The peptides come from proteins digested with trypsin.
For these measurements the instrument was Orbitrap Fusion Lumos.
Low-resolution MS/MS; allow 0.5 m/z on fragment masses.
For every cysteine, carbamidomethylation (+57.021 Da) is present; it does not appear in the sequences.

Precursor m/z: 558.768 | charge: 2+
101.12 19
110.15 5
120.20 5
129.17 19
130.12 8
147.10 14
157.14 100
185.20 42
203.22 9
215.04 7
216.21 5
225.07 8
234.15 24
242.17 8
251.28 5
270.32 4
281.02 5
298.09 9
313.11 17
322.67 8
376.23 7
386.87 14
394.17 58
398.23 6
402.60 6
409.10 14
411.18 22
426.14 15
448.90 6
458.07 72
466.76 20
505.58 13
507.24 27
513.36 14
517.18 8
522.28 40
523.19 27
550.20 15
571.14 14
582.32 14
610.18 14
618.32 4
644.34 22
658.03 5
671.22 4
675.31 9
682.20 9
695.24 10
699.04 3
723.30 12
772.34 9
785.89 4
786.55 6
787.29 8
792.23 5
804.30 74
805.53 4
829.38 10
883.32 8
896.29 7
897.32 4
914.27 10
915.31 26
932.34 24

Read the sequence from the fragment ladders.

Neutral precursor mass: 1115.521 Da, from m/z 558.768 at charge 2+.

y-ion series, C-terminus onward, starting at 19.018 (water plus a proton):
y1 147.10: +128.08 = K/Q
y2 234.15: +87.05 = S
y3 394.17: +160.02 = C(+57.02)
y4 507.24: +113.07 = L/I
y5 644.34: +137.10 = H
y6 804.30: +159.96 = C(+57.02)
y7 932.34: +128.04 = K/Q
Subtract the last y ion from the whole peptide (MH+): 184.19 = a gap consistent with A + L/I, or P + S

b ladder from the N-terminus, baseline proton = 1.007:
b2 185.20: +184.19 = a gap consistent with A + L/I, or P + S
b3 313.11: +127.91 = K/Q
b5 610.18: +297.07 = a gap consistent with C(+57.02) + H
b6 723.30: +113.12 = L/I
b7 883.32: +160.02 = C(+57.02)
From: last b ion; to: whole peptide (MH+ - H2O); difference: 215.20 = a gap consistent with K/Q + S, or N + T

Reading, N- to C-terminus: <184.19>(K/Q)CHLCS(K/Q) (unresolved stretches are given as masses). Read L as L or I.

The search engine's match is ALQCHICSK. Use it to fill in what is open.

The gap of 184.19 is AL, calculated 184.121.
Its calculated mass is 1115.522 Da, and the precursor gives 1115.521.

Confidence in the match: 99%
Peak labels: immonium H (110.15), y1-H2O (129.17), y1 (147.10), a2 (157.14), b2 (185.20), y2 (234.15), b3 (313.11), y5++ (322.67), y3-H2O (376.23), y3 (394.17), y6++ (402.60), y7++ (466.76), y4 (507.24), a5 (582.32), b5 (610.18), y5 (644.34), b6 (723.30), y6-NH3 (787.29), y6 (804.30), b7 (883.32), y7 (932.34)